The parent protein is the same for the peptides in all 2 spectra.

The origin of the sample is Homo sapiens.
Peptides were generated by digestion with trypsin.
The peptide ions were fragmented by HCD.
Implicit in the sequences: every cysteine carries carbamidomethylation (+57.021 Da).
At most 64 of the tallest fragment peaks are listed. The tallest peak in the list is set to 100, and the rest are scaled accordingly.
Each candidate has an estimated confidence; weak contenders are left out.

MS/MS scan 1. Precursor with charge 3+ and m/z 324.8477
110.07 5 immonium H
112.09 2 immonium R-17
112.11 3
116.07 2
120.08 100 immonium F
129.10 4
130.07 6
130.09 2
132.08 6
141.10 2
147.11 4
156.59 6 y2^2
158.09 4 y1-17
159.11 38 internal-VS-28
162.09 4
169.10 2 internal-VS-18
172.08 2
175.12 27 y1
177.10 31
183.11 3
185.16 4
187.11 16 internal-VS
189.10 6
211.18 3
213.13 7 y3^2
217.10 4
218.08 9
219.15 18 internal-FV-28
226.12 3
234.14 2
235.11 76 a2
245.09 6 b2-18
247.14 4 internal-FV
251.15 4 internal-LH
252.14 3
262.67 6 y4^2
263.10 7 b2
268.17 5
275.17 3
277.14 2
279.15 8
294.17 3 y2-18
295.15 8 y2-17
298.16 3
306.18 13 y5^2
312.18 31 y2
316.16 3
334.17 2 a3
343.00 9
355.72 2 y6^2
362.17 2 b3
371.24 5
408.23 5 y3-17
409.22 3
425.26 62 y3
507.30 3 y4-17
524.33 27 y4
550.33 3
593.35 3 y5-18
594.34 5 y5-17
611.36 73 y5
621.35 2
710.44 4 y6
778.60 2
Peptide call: DFVSVLHR, almost certain

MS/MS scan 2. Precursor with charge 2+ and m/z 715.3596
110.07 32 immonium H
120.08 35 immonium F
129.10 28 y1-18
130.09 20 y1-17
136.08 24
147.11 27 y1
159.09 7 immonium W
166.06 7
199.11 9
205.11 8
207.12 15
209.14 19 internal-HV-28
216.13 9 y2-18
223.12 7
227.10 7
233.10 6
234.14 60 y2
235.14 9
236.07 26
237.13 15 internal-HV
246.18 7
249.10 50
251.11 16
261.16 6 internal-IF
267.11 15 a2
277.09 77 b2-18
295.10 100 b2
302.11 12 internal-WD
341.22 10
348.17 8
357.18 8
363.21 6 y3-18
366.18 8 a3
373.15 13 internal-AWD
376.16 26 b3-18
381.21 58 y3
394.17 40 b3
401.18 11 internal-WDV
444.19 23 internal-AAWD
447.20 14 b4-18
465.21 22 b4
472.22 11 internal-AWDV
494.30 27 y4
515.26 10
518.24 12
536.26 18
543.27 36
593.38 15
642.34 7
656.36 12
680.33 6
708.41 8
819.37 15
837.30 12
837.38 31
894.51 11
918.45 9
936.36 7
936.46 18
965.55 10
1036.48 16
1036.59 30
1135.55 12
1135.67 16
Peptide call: [Acetyl]-DHVAAWDVIFSK, almost certain

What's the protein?
Cholesterol side-chain cleavage enzyme, mitochondrial (CYP11A1, P05108).

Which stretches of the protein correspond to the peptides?
DFVSVLHR (177-184), DHVAAWDVIFSK (265-276).

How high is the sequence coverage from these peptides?
4% of the sequence (20 out of 521 residues).